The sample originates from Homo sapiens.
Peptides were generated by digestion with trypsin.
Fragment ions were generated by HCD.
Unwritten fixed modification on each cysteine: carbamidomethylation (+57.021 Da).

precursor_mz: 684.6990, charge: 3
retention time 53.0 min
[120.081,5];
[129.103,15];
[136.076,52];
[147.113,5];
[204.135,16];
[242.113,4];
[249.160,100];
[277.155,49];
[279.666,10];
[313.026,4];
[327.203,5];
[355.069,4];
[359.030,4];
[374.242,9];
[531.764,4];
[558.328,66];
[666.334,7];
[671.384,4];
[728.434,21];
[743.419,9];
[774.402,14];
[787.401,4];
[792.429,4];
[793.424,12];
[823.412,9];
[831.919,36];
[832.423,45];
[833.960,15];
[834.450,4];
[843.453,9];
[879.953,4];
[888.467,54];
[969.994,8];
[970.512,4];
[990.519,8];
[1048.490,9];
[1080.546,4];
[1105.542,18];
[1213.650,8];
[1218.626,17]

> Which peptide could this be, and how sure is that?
{"LYLN[+0.9840]SNKLDFDGLPSGIGK": "probable"}

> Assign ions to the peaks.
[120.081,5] immonium F;
[129.103,15] y1-H2O;
[136.076,52] immonium Y;
[147.113,5] y1;
[204.135,16] y2;
[242.113,4] internal PSG;
[249.160,100] a2;
[277.155,49] b2;
[279.666,10] y6++;
[313.026,4] none;
[327.203,5] y7-H2O++;
[355.069,4] none;
[359.030,4] none;
[374.242,9] y4;
[531.764,4] none;
[558.328,66] y6;
[666.334,7] none;
[671.384,4] none;
[728.434,21] y8;
[743.419,9] none;
[774.402,14] y15++;
[787.401,4] b14-H2O++;
[792.429,4] none;
[793.424,12] none;
[823.412,9] y16-NH3++;
[831.919,36] y16++;
[832.423,45] y16++ 13C;
[833.960,15] none;
[834.450,4] b7;
[843.453,9] y9;
[879.953,4] y17-NH3++;
[888.467,54] y17++;
[969.994,8] y18++;
[970.512,4] none;
[990.519,8] y10;
[1048.490,9] none;
[1080.546,4] none;
[1105.542,18] y11;
[1213.650,8] none;
[1218.626,17] y12

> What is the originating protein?
Protein flightless-1 homolog (FLII, Q13045), residues 297 to 315.

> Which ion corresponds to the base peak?
m/z 249.160 is assigned as a2, that is, the first 2 residues (LY), charge 1+, minus CO.